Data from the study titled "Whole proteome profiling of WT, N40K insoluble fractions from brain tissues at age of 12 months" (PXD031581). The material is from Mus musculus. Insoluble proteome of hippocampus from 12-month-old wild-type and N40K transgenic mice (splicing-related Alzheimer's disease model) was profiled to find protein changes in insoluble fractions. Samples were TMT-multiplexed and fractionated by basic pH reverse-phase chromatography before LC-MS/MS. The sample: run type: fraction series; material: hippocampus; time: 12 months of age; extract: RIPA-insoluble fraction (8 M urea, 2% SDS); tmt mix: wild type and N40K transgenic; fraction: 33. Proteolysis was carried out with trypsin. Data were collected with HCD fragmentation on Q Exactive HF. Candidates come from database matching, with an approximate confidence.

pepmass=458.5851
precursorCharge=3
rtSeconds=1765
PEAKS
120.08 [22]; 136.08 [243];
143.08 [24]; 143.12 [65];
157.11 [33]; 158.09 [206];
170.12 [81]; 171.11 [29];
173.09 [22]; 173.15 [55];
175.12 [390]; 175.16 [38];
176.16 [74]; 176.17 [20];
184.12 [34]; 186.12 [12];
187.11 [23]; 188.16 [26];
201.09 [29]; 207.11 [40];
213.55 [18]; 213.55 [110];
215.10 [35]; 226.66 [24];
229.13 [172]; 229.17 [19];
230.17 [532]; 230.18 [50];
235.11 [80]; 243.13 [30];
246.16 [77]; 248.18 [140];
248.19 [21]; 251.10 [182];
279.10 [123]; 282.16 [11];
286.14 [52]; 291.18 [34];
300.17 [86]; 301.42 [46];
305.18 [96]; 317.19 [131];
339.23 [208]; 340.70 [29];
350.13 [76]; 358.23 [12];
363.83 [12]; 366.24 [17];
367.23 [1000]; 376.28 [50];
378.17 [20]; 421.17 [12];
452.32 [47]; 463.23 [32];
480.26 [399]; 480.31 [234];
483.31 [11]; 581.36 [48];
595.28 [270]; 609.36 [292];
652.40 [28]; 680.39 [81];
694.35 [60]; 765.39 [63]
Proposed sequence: [+229.1629]-HLQ[+0.9840]AVDYAAR
Posterior probability: 99%
Formula: C58[13C]4H97N16[15N]O18; Calculated monoisotopic mass: 1372.7302 Da; Precursor error: +2.4 ppm; Matched intensity: 86%; Cleavages seen: 9 of 9; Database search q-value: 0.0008; From protein: Synaptic vesicle glycoprotein 2A (Sv2a, Q9JIS5); Position in protein: 474-483; Neutral mass: 1372.733 Da
Explained peaks: 136.08 [immonium Y], 143.08 [int(AA)], 143.12 [int(AV-CO)], 157.11 [y(1)-H2O], 158.09 [y(1)-NH3], 171.11 [int(AV)], 173.09 [int(Q[+0.9840]A-CO)], 175.12 [y(1)], 184.12 [b(1)²⁺], 187.11 [int(VD-CO)], 201.09 [int(Q[+0.9840]A)], 207.11 [int(YA-CO)], 215.10 [int(VD)], 229.13 [y(2)-NH3], 230.17 [whole tag], 235.11 [int(YA)], 243.13 [int(LQ[+0.9840])], 246.16 [y(2)], 251.10 [int(DY-CO)], 279.10 [int(DY)], 286.14 [int(AVD)], 300.17 [y(3)-NH3], 305.18 [b(3)²⁺], 317.19 [y(3)], 339.23 [a(1)], 340.70 [b(4)²⁺], 350.13 [int(DYA)], 367.23 [b(1)], 378.17 [int(VDY)], 421.17 [int(DYAA)], 452.32 [a(2)], 463.23 [y(4)-NH3], 480.26 [y(4)], 480.31 [b(2)], 581.36 [a(3)], 595.28 [y(5)], 609.36 [b(3)], 652.40 [a(4)], 680.39 [b(4)], 694.35 [y(6)], 765.39 [y(7)]